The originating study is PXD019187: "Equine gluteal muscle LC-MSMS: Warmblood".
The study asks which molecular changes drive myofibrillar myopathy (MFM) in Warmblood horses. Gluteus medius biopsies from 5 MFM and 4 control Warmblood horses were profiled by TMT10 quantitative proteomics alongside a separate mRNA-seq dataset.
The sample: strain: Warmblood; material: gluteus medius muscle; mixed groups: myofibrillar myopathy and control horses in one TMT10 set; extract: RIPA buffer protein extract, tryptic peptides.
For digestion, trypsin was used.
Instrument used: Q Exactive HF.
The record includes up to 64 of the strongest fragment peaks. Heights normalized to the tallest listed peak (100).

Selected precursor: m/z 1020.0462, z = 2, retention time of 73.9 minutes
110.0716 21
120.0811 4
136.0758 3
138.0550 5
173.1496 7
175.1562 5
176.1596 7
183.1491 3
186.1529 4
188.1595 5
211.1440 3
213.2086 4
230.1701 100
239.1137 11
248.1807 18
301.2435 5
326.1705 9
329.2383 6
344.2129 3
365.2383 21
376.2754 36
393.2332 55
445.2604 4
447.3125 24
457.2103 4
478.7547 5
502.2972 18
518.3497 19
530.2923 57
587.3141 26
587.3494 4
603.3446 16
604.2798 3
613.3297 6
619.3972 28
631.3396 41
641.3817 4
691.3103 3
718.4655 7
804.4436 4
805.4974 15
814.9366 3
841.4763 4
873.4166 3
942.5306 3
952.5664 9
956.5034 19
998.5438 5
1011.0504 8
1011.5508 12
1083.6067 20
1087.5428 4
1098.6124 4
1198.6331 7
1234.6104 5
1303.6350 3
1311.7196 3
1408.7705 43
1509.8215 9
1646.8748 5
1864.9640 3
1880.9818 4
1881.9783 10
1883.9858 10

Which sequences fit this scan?
(+229.16)-YHTPLDMFSVTAAK(+229.16)
Est. probability: 99%
Could also be: none

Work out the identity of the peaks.
376.2754 is y1 | 447.3125 is y2 | 518.3497 is y3 | 619.3972 is y4 | 718.4655 is y5 | 805.4974 is y6 | 952.5664 is y7 | 1083.6067 is y8 | 1198.6331 is y9 | 1311.7196 is y10 | 1408.7705 is y11 | 1509.8215 is y12 | 1646.8748 is y13 | 393.2332 is b1 | 530.2923 is b2 | 631.3396 is b3 | 841.4763 is b5 | 956.5034 is b6 | 1087.5428 is b7 | 1234.6104 is b8 | 814.9366 is y13-H2O^2 | 613.3297 is b3-H2O | 1303.6350 is b9-H2O | 365.2383 is a1 | 502.2972 is a2 | 603.3446 is a3 | 1011.0504 is parent-H2O^2 | 1011.5508 is parent-NH3^2 | 183.1491 is int PL-CO | 211.1440 is int PL | 239.1137 is int HT | 326.1705 is int PLD | 457.2103 is int PLDM | 604.2798 is int PLDMF | 691.3103 is int PLDMFS | 110.0716 is imm H | 120.0811 is imm F | 136.0758 is imm Y | 230.1701 is cleaved tag

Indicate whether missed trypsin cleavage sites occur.
There are none.

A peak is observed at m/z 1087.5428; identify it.
mz=1087.5428; ion=b7; description=the first 7 residues (YHTPLDM), charge 1+

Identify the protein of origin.
Nebulin (NEB, F6U1P4), residues 1621 to 1634.